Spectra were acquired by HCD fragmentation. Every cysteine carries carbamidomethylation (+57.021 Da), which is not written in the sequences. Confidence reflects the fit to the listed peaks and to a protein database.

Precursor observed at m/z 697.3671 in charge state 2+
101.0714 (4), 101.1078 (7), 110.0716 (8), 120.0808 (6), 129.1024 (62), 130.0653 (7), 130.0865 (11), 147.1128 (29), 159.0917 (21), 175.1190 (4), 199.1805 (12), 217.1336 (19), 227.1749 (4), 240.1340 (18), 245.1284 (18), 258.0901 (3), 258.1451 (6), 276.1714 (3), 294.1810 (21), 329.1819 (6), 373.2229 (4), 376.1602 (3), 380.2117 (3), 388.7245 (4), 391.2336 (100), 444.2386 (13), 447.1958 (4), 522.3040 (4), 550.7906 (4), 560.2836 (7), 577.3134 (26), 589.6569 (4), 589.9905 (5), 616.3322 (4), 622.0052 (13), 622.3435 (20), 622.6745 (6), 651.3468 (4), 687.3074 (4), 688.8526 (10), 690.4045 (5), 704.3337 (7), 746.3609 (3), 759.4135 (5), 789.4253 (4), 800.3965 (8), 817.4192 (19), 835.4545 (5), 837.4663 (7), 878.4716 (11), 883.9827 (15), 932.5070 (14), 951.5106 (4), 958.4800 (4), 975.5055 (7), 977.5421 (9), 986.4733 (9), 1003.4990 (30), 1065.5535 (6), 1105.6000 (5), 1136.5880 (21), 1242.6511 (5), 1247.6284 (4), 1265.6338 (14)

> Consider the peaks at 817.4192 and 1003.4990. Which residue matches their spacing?
The interval measures 186.0798 and matches tryptophan (W), residue mass 186.0793.

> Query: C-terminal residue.
The residue is lysine (K).

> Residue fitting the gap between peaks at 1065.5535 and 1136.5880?
Peak-to-peak difference 71.0345; matches alanine (A), residue mass 71.0371.

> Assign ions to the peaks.
y1 at 147.1128, y2 at 294.1810, y3 at 391.2336, y4 at 577.3134, y6 at 837.4663, y7 at 951.5106, y8 at 1065.5535, y9 at 1136.5880, y10 at 1265.6338, b2 at 258.1451, b3 at 329.1819, b6 at 704.3337, b7 at 817.4192, b8 at 1003.4990, b10 at 1247.6284, y1-H2O at 129.1024, y1-NH3 at 130.0865, y2-H2O at 276.1714, y3-H2O at 373.2229, y4-NH3 at 560.2836, b2-H2O at 240.1340, b6-NH3 at 687.3074, b7-NH3 at 800.3965, b8-NH3 at 986.4733, a1 at 101.1078, a7 at 789.4253, a8 at 975.5055, parent-NH3 2+ at 688.8526, internal PF-CO at 217.1336, internal PF at 245.1284, internal NNF at 376.1602, internal ANNF at 447.1958, imm(F) at 120.0808, imm(W) at 159.0917

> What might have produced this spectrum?
KEANNFLWPFK
Probability correct: 0.99
Other candidates: none